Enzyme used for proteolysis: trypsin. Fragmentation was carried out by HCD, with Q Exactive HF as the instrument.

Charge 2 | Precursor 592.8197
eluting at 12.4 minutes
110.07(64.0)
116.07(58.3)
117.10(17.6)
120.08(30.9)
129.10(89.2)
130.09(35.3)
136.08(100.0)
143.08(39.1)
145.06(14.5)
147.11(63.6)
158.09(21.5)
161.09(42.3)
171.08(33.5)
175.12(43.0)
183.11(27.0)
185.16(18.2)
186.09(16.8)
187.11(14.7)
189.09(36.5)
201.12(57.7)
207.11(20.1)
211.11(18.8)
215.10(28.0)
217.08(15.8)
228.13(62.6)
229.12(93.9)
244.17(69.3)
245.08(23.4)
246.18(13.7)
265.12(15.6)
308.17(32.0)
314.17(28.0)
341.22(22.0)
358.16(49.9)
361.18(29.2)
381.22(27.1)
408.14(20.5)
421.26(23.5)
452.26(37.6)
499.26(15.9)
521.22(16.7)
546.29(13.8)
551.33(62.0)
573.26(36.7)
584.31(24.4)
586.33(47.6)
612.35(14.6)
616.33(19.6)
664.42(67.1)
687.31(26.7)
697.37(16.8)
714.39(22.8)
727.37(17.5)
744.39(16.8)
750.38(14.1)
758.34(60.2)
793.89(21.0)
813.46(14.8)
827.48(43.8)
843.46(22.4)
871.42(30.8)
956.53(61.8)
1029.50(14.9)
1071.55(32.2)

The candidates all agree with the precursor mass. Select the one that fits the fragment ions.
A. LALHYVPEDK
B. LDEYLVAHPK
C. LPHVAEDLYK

It is B, LDEYLVAHPK. Matched b and y fragment ions: 2 for A, 12 for B and 2 for C.

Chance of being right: 0.99
Matched peaks:
110.07 → immonium H
129.10 → y1-H2O
130.09 → y1-NH3
136.08 → immonium Y
147.11 → y1
201.12 → a2
211.11 → b2-H2O
217.08 → int DE-CO
229.12 → b2
244.17 → y2
245.08 → int DE
308.17 → int VAH
358.16 → b3
381.22 → y3
408.14 → int DEY
421.26 → int LVAH
452.26 → y4
521.22 → b4
551.33 → y5
584.31 → prec-NH3^2+
664.42 → y6
827.48 → y7
956.53 → y8
1071.55 → y9